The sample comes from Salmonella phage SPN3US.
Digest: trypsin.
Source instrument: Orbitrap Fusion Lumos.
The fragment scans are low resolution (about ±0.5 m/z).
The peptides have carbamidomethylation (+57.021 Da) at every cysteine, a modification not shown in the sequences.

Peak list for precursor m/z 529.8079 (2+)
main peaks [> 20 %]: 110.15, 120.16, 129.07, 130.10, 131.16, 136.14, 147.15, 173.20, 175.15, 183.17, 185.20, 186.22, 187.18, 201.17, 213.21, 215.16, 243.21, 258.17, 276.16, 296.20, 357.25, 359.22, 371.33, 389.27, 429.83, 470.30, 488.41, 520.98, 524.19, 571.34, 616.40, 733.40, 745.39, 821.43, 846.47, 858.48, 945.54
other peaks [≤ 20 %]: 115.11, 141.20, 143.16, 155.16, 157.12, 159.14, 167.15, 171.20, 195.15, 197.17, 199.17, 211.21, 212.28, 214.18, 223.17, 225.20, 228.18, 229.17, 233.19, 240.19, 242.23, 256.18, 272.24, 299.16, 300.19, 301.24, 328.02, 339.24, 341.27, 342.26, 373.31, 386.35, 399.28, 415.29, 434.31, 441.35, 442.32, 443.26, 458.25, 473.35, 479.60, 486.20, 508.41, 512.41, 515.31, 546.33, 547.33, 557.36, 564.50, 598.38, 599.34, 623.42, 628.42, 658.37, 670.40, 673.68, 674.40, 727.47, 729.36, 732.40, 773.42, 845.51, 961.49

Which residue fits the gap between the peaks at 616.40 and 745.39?
With a residue mass of 129.04, glutamate (E) matches the gap of 128.99.

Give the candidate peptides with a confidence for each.
LSIEQVIEK
Posterior probability: 0.99

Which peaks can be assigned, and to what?
y1 at 147.15; y2 at 276.16; y3 at 389.27; y4 at 488.41; y5 at 616.40; y6 at 745.39; y7 at 858.48; y8 at 945.54; b2 at 201.17; b4 at 443.26; b5 at 571.34; b6 at 670.40; y1-18 at 129.07; y2-18 at 258.17; y4-18 at 470.30; y5-18 at 598.38; y5-17 at 599.34; y6-18 at 727.47; b2-18 at 183.17; b3-18 at 296.20; a2 at 173.20; p-18^2+ at 520.98

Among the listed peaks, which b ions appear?
b2, b4, b5 and b6.

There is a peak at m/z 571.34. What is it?
Peak m/z 571.34 -> b5: the first 5 residues (LSIEQ), charge 1+.

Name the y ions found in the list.
y1, y2, y3, y4, y5, y6, y7 and y8.